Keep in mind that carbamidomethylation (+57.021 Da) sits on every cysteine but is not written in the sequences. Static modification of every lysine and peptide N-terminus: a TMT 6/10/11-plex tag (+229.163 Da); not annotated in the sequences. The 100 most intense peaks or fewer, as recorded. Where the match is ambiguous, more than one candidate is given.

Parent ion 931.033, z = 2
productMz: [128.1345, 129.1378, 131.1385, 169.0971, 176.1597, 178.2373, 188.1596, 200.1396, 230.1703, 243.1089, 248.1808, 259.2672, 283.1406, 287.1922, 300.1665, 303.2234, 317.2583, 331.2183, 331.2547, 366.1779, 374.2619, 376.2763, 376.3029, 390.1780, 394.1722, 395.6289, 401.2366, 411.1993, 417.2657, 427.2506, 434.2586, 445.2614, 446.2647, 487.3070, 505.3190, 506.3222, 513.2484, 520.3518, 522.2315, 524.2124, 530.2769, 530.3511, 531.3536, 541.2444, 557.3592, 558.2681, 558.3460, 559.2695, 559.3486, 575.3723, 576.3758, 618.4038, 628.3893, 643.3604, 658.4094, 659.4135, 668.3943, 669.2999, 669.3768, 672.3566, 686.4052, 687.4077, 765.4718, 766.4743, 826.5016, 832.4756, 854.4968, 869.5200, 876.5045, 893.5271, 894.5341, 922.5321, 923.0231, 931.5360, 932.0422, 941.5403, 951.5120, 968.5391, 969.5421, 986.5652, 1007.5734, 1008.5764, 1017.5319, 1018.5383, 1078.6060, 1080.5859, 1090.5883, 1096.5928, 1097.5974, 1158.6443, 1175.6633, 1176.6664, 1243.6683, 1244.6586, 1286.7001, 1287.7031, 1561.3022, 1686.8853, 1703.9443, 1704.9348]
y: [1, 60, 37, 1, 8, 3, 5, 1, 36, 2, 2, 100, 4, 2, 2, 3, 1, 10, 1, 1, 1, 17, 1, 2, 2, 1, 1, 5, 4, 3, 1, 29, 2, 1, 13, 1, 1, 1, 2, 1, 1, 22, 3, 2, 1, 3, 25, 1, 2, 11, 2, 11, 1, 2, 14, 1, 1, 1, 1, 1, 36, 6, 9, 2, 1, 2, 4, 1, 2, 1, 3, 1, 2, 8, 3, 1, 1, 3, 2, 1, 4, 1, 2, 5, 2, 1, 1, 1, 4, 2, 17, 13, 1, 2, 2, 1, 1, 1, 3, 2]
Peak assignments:
m/z 376.2763: y1 +K
m/z 505.3190: y2 +E
m/z 618.4038: y3 +I
m/z 765.4718: y4 +F
m/z 893.5271: y5 +Q
m/z 1007.5734: y6 +N
m/z 1078.6060: y7 +A
m/z 1175.6633: y8 +P
m/z 331.2183: b1 +T
m/z 445.2614: b2 +N
m/z 558.3460: b3 +L
m/z 686.4052: b4 +Q
m/z 854.4968: b6 +PA
m/z 968.5391: b7 +N
m/z 1096.5928: b8 +Q
m/z 1243.6683: b9 +F
m/z 487.3070: y2-H2O
m/z 876.5045: y5-NH3
m/z 1158.6443: y8-NH3
m/z 1286.7001: y9-NH3
m/z 643.3604: y9-H2O^2
m/z 427.2506: b2-H2O
m/z 668.3943: b4-H2O
m/z 669.3768: b4-NH3
m/z 951.5120: b7-NH3
m/z 303.2234: a1
m/z 417.2657: a2
m/z 530.3511: a3
m/z 658.4094: a4
m/z 826.5016: a6
m/z 169.0971: int(PA)
m/z 243.1089: int(NQ)
m/z 283.1406: int(PAN)
m/z 390.1780: int(NQF)
m/z 411.1993: int(QPAN)
m/z 558.2681: int(PANQF)
m/z 230.1703: whole tag
m/z 128.1345: reporter
m/z 129.1378: reporter
m/z 131.1385: reporter
m/z 446.2647: b2 iso1
m/z 506.3222: y2 iso1
m/z 531.3536: a3 iso1
m/z 559.2695: int(PANQF) iso1
m/z 559.3486: b3 iso1
m/z 659.4135: a4 iso1
m/z 687.4077: b4 iso1
m/z 766.4743: y4 iso1
m/z 969.5421: b7 iso1
m/z 1008.5764: y6 iso1
m/z 1176.6664: y8 iso1
m/z 1287.7031: y9-NH3 iso1
Interpretation: TNLQPANQFIEK
Assignment confidence: very strong, 99%
PTMs: only the fixed ones
Elemental formula: C78[13C]8H139N19[15N]2O24
Theoretical neutral mass: 1860.0511 Da
Share of listed intensity explained: 68%
Measured neutral mass: 1860.051 Da

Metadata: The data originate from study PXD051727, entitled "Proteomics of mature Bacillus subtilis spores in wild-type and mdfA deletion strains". Source organism: Bacillus subtilis PY79. Proteolytic enzyme: trypsin. The mass spectrometer used for acquisition was Orbitrap Fusion.